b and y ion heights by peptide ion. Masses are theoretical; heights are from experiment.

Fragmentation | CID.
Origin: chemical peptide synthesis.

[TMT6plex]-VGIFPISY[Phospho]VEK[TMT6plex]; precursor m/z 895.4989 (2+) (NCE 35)
329.239	13	b1
376.276	17	y1
386.260	24	b2
499.344	51	b3
505.318	8	y2
572.796	4	y7++
604.387	6	y3
646.413	75	b4
743.465	2	b5
847.416	73	y4
856.549	25	b6
934.448	21	y5
943.581	4	b7
1047.532	10	y6
1144.585	100	y7
1186.611	2	b8
1285.679	5	b9
1291.654	39	y8
1404.738	5	y9
1414.722	15	b10
1461.759	22	y10

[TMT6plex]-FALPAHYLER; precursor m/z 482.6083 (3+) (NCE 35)
175.119	8	y1
304.162	4	y2
359.188	95	y5++
377.239	2	b1
394.706	2	y6++
417.246	33	y3
433.758	54	b6++
443.233	55	y7++
448.276	15	b2
499.775	2	y8++
515.290	32	b7++
535.293	1	y9++
561.360	67	b3
571.832	9	b8++
580.309	100	y4
636.353	29	b9++
658.413	2	b4
717.368	23	y5
729.450	69	b5
788.405	9	y6
885.458	6	y7

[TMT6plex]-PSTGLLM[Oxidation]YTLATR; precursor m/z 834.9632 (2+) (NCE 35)
276.167	3	y2
347.204	8	y3
414.255	36	b2
460.288	8	y4
492.763	6	y8++
515.303	31	b3
549.305	3	y9++
561.336	14	y5
572.324	36	b4
577.816	3	y10++
628.339	11	y11++
685.408	100	b5
724.399	42	y6
798.492	78	b6
871.434	19	y7
945.528	25	b7
984.518	31	y8
1097.602	14	y9
1108.591	19	b8
1154.624	25	y10
1209.639	22	b9
1255.672	22	y11
1322.723	17	b10
1342.703	14	y12
1393.760	11	b11
1494.807	75	b12

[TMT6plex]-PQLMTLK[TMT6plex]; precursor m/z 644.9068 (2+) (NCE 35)
376.276	55	y1
455.282	66	b2
489.360	39	y2
568.366	69	b3
590.407	66	y3
699.406	58	b4
721.448	100	y4
800.454	42	b5
834.532	54	y5
913.538	32	b6
962.591	14	y6

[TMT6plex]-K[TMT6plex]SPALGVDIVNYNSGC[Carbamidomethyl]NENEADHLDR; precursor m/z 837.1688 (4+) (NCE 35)
270.648	3	y4++
290.146	1	y2
386.260	3	b3++
403.230	7	y3
421.779	3	b4++
458.190	1	y11+++
477.197	3	y12+++
478.321	4	b5++
485.223	4	y8++
506.831	7	b6++
540.289	16	y4
544.222	3	y14+++
549.744	3	y9++
556.366	9	b7++
587.428	4	b1
598.576	1	y15+++
606.766	5	y10++
613.879	42	b8++
655.316	12	y5
669.613	7	y17+++
670.421	46	b9++
674.460	7	b2
686.781	7	y11++
707.308	7	y18+++
715.292	9	y12++
719.955	30	b10++
726.353	11	y6
745.650	4	y19+++
758.808	18	y13++
771.513	9	b3
776.977	58	b11++
778.673	24	y20+++
797.680	9	y21+++
815.829	100	y14++
842.550	1	b4
855.396	7	y7
858.508	14	b12++
859.054	13	y23+++
891.405	3	y24+++
897.361	8	y15++
915.530	28	b13++
920.416	5	y25+++
954.382	11	y16++
955.634	7	b5
959.046	13	b14++
969.438	11	y8
981.815	11	b23+++
987.557	12	b15++
1003.917	5	y17++
1012.656	3	b6
1019.510	11	b24+++
1057.852	36	b25+++
1060.458	5	y18++
1067.572	5	b16++
1098.481	7	y9
1111.724	5	b7
1117.972	1	y19++
1124.594	4	b17++
1196.017	5	y21++
1212.524	8	y10
1226.751	3	b8
1246.136	3	b19++
1310.657	1	b20++
1336.604	3	y24++
1339.835	3	b9
1346.176	1	b21++
1372.555	4	y11
1403.690	4	b22++
1429.576	4	y12
1472.219	3	b23++
1516.608	8	y13
1630.651	1	y14

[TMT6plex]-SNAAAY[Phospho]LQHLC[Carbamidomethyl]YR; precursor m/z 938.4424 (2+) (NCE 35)
317.202	13	b1
338.182	11	y2
431.245	39	b2
498.213	48	y3
502.282	54	b3
573.319	72	b4
611.297	60	y4
616.768	16	y8++
633.297	19	b9++
644.357	52	b5
652.286	9	y9++
687.805	4	y10++
689.840	15	b10++
723.323	5	y11++
748.356	82	y5
769.855	28	b11++
780.345	12	y12++
851.387	39	b12++
876.414	100	y6
887.386	59	b6
989.499	42	y7
1000.470	43	b7
1128.529	71	b8
1232.528	40	y8
1265.588	33	b9
1303.565	72	y9
1374.602	57	y10
1378.672	47	b10
1445.640	30	y11
1559.682	16	y12
1701.766	21	b12

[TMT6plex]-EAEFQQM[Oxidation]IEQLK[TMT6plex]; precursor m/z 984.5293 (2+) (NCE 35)
359.213	36	b1
376.276	85	y1
430.250	31	b2
489.360	49	y2
559.292	100	b3
617.418	77	y3
705.387	5	y9++
706.361	56	b4
746.461	85	y4
834.419	77	b5
859.545	51	y5
962.478	77	b6
1006.580	26	y6
1109.513	33	b7
1134.639	31	y7
1222.598	38	b8
1262.698	33	y8
1351.640	56	b9
1409.766	51	y9
1479.699	28	b10
1538.809	18	y10
1592.783	59	b11
1609.846	28	y11

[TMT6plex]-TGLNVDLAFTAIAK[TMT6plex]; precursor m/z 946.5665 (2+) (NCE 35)
331.218	5	b1
376.276	19	y1
388.239	6	b2
447.313	26	y2
501.323	12	b3
560.397	15	y3
615.366	25	b4
631.434	15	y4
714.435	19	b5
732.482	24	y5
829.462	100	b6
879.550	28	y6
950.587	6	y7
1013.583	30	b8
1063.671	59	y8
1160.651	20	b9
1178.698	27	y9
1261.699	9	b10
1277.767	11	y10
1332.736	11	b11
1391.810	17	y11
1445.820	22	b12
1504.894	2	y12
1516.857	15	b13
1561.915	9	y13

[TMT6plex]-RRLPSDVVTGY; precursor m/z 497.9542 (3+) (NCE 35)
182.081	14	y1
239.103	15	y2
340.150	10	y3
477.788	32	b6++
527.322	9	b7++
538.287	2	y5
576.856	47	b8++
627.380	25	b9++
655.891	100	b10++

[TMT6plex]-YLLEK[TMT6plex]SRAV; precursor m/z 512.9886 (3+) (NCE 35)
345.224	18	y3
393.234	18	b1
395.261	100	y5++
459.782	18	y6++
506.318	36	b2
553.355	55	b5++
572.866	45	y8++
596.871	36	b6++
619.402	18	b3
748.444	36	b4

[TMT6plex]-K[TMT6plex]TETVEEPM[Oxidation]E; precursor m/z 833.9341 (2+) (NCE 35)
295.096	6	y2
392.149	52	y3
509.321	6	b5++
521.191	2	y4
573.842	30	b6++
587.428	6	b1
638.363	91	b7++
686.890	31	b8++
688.476	9	b2
749.302	1	y6
760.408	43	b9++
817.518	9	b3
918.566	7	b4
1017.634	20	b5
1146.677	26	b6
1275.720	100	b7

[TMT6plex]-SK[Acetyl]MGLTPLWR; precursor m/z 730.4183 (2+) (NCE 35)
317.202	18	b1
361.198	11	y2
445.254	11	b6++
474.282	4	y3
487.308	63	b2
493.781	1	b7++
550.323	2	b8++
571.335	54	y4
572.321	57	y9++
618.348	40	b3
672.383	24	y5
675.370	37	b4
785.467	8	y6
788.454	52	b5
842.488	47	y7
889.501	100	b6
973.529	27	y8
986.554	2	b7
1099.638	28	b8
1143.634	7	y9
1285.718	12	b9

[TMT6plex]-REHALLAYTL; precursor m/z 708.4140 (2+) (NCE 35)
233.150	2	y2
386.271	4	b1
396.213	2	y3
418.751	24	b5++
467.250	10	y4
475.293	52	b6++
510.811	100	b7++
515.314	11	b2
580.334	5	y5
592.343	84	b8++
642.867	93	b9++
652.373	40	b3
723.410	4	b4
836.494	9	b5
901.514	4	y8
949.578	7	b6
1020.615	13	b7
1183.678	6	b8

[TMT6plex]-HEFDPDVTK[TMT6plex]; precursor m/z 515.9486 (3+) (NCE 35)
239.165	1	y2++
248.639	3	b2++
288.700	2	y3++
322.174	2	b3++
367.229	3	b1
376.276	37	y1
379.687	35	b4++
394.739	66	y5++
428.214	8	b5++
452.253	7	y6++
477.323	100	y2
485.727	88	b6++
496.272	5	b2
535.261	57	b7++
576.392	38	y3
585.785	19	b8++
643.340	11	b3
691.419	6	y4
758.367	60	b4
788.472	11	y5
970.447	5	b6